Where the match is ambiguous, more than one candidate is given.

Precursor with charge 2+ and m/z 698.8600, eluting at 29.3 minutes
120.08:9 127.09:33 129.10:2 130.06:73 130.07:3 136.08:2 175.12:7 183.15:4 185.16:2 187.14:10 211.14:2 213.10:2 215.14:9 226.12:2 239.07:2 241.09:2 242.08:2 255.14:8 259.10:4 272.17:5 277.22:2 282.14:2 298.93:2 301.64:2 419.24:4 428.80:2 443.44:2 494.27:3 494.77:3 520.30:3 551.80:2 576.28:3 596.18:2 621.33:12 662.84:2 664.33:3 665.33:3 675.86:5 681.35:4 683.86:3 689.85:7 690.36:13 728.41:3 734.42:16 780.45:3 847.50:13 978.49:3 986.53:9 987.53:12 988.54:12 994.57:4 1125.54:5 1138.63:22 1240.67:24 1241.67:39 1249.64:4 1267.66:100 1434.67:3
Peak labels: 120.08 (Imm-F), 175.12 (y1), 187.14 (int LT-CO), 215.14 (int LT), 255.14 (y2-NH3), 272.17 (y2), 419.24 (y3), 520.30 (y4), 621.33 (y5), 689.85 (prec-H2O^2), 690.36 (prec-NH3^2), 734.42 (y6), 847.50 (y7), 978.49 (b9), 994.57 (y8), 1125.54 (b10), 1138.63 (y10), 1249.64 (y11-H2O), 1267.66 (y11)
Best hit: [Acetyl]-SEGSFLLTTFPR
How sure: confident, 99%
Precursor error: +1.4 ppm
Backbone bonds with an ion: 10 of 11

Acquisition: organism=Homo sapiens. The data were collected using HCD fragmentation.